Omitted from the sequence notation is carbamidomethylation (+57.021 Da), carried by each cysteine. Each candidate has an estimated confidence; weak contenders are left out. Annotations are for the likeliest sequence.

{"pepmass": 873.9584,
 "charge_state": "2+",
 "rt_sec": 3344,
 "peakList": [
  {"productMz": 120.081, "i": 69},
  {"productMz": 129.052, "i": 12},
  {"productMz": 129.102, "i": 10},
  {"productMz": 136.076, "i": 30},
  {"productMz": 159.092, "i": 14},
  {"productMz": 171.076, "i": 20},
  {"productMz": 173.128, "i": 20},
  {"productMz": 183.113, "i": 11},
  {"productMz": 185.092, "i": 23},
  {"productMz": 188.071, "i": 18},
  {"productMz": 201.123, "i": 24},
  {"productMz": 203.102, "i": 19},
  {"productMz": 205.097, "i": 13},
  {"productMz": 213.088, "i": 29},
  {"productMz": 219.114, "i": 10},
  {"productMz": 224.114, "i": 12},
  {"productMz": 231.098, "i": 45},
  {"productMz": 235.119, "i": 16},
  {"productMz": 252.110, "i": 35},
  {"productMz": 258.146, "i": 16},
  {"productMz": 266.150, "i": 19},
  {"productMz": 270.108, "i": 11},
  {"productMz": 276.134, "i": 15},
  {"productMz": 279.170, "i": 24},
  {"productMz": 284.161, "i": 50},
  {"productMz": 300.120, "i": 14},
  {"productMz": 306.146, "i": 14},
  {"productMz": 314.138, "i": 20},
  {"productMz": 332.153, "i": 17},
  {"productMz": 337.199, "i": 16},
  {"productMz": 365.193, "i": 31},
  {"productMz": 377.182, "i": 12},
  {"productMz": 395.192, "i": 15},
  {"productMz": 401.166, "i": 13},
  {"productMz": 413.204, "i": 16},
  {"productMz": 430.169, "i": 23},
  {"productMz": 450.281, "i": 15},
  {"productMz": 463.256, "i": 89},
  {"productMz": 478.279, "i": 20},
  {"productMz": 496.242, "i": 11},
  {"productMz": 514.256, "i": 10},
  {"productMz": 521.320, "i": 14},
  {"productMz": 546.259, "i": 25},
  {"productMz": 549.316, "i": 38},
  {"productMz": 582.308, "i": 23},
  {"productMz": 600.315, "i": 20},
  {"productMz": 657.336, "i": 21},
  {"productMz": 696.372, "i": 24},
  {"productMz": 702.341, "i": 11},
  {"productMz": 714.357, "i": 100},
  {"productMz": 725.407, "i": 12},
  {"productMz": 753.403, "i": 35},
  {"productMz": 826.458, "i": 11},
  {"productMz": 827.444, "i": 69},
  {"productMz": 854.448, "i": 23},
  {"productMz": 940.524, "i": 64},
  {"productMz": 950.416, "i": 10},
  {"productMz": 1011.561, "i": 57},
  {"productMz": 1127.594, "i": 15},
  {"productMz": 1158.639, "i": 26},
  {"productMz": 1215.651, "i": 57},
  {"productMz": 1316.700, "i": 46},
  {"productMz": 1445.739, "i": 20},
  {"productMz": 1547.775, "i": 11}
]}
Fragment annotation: 714.357 is y(7), 463.256 is y(4), 827.444 is y(8), 120.081 is imm(F), 940.524 is y(9), 1215.651 is y(12), 1011.561 is y(10), 284.161 is b(3)-H2O, 1316.700 is y(13), 231.098 is internal TE, 252.110 is internal GGH, 365.193 is internal LGGH, 213.088 is internal TE-H2O, 1158.639 is y(11), 201.123 is b(2), 279.170 is y(2), 185.092 is internal PS, 582.308 is y(5)-H2O, 657.336 is y(6), 600.315 is y(5), 173.128 is a(2), 1445.739 is y(14), 203.102 is internal TE-CO, 413.204 is b(4)-H2O, 235.119 is internal HP, 276.134 is internal GFA, 306.146 is internal TGF, 205.097 is internal GF, 377.182 is internal TGFA, 183.113 is b(2)-H2O, 219.114 is internal FA, 514.256 is b(5)-H2O
Sequence: LSTETGFALLGGHPSFL
Confidence: secure
PTMs: none; Formula: C81H123N19O24; Monoisotopic mass: 1745.8988 Da; Precursor mass error: +2.0 ppm; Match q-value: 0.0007; Observed mass: 1745.902 Da

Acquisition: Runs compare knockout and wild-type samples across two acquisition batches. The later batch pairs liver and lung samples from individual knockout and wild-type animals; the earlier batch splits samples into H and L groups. Conditions of this sample: material: liver. Protein digestion was performed with trypsin. These are HCD spectra.